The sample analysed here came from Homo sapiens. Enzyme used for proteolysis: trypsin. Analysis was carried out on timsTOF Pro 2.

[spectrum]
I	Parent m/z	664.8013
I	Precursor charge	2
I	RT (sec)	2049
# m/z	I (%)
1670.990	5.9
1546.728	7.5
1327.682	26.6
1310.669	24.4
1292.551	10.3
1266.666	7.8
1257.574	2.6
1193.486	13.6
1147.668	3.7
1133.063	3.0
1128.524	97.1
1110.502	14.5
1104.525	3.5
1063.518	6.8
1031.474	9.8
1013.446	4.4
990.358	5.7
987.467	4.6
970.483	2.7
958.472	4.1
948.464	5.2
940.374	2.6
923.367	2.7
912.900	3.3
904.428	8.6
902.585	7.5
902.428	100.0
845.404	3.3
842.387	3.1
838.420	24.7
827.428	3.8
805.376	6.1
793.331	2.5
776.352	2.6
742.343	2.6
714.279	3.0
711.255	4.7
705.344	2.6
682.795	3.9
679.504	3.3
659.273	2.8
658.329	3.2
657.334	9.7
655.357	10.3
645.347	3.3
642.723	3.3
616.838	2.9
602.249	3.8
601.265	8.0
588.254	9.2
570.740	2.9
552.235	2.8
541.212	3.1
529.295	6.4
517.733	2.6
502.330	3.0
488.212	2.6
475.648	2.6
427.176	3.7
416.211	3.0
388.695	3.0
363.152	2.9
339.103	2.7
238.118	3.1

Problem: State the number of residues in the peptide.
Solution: A total of 12 residues.

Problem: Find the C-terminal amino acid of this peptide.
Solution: Lysine (K)

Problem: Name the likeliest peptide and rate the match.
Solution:
1. EAPEPM(ox)ELDGPK, probability 0.99

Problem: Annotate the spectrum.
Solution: {"416.21": "y4", "529.30": "y5", "658.33": "y6", "805.38": "y7", "902.43": "y8", "1031.47": "y9", "1128.52": "y10", "427.18": "b4", "1013.45": "y9-H2O", "1110.50": "y10-H2O", "602.25": "PM(ox)ELD internal", "659.27": "PM(ox)ELDG internal"}

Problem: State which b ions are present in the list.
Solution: b4.

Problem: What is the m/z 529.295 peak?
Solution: The peak at m/z 529.295 is assigned to y5, which represents the last 5 residues (LDGPK), charge 1+.

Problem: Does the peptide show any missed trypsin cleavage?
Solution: Zero missed sites.

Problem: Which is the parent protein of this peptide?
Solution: Signal transducer and activator of transcription 1-alpha/beta (STAT1, P42224), residues 686 to 697.